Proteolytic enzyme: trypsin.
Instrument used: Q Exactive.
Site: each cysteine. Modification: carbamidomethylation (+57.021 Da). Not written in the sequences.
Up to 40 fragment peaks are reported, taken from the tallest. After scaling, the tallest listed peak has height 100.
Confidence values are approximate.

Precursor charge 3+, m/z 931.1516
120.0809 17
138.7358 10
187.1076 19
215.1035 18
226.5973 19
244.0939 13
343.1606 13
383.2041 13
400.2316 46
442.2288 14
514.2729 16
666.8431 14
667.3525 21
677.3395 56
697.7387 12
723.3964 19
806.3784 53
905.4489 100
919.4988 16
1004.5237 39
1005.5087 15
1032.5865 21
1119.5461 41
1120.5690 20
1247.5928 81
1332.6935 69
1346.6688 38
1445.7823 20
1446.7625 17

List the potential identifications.
DVLNILHNLQGDIVGADVVEYNPQR, probability 0.99

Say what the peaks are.
| m/z | ion |
|---|---|
| 187.1076 | a2 |
| 215.1035 | b2 |
| 244.0939 | internal-GAD |
| 343.1606 | internal-VGAD |
| 383.2041 | y3-NH3 |
| 400.2316 | y3 |
| 442.2288 | b4 |
| 514.2729 | y4 |
| 666.8431 | b12 2+ |
| 677.3395 | y5 |
| 723.3964 | b13 2+ |
| 806.3784 | y6 |
| 905.4489 | y7 |
| 919.4988 | b8 |
| 1004.5237 | y8 |
| 1032.5865 | b9 |
| 1119.5461 | y9 |
| 1247.5928 | y11 |
| 1332.6935 | b12 |
| 1346.6688 | y12 |
| 1445.7823 | b13 |

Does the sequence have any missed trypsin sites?
No missed sites.